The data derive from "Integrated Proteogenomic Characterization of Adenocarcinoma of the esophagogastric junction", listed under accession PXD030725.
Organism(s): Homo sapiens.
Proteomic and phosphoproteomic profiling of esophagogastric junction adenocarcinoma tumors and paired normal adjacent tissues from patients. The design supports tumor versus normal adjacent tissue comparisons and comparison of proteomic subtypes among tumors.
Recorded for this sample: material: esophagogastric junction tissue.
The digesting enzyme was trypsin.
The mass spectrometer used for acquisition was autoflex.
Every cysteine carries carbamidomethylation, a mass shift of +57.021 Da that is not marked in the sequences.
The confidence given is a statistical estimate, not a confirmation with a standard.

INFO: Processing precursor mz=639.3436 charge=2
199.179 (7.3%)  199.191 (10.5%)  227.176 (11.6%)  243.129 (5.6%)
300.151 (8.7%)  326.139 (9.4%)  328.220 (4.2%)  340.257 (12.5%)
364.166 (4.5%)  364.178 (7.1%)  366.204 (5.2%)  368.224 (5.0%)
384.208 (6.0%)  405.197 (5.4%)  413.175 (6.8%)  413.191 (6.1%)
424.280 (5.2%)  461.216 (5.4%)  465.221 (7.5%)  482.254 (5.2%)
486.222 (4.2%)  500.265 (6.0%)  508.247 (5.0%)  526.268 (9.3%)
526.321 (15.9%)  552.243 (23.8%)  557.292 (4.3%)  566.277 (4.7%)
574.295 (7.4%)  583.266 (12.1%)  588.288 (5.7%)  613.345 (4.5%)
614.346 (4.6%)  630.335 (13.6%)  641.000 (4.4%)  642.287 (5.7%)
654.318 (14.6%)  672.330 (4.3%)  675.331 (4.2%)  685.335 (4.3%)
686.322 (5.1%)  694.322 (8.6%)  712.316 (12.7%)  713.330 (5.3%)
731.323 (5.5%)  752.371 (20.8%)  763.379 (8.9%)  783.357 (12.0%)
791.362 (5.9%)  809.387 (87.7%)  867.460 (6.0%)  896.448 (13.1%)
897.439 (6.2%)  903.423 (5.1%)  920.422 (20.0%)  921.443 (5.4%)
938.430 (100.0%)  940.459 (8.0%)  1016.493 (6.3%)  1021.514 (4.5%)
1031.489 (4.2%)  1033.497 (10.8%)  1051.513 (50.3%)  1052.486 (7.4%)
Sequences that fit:
* LLLEGISSTHAH [high, 99%]
Molecular formula: C56H92N16O18
Bonds covered: 7 of 11
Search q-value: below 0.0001
Measured neutral mass: 1276.673 Da
Specificity: one end was not made by the enzyme
Stretches of unproven order: I6-S7, H10-H12
Peaks accounted for:
199.18,a2
227.18,b2
340.26,b3
364.18,y3
405.20,y8^2+
413.18,int(SSTH)
465.22,y4
526.27,y10^2+
526.32,b5
552.24,y5
630.34,precursor-H2O^2+
752.37,y7
809.39,y8
920.42,y9-H2O
938.43,y9
1033.50,y10-H2O
1051.51,y10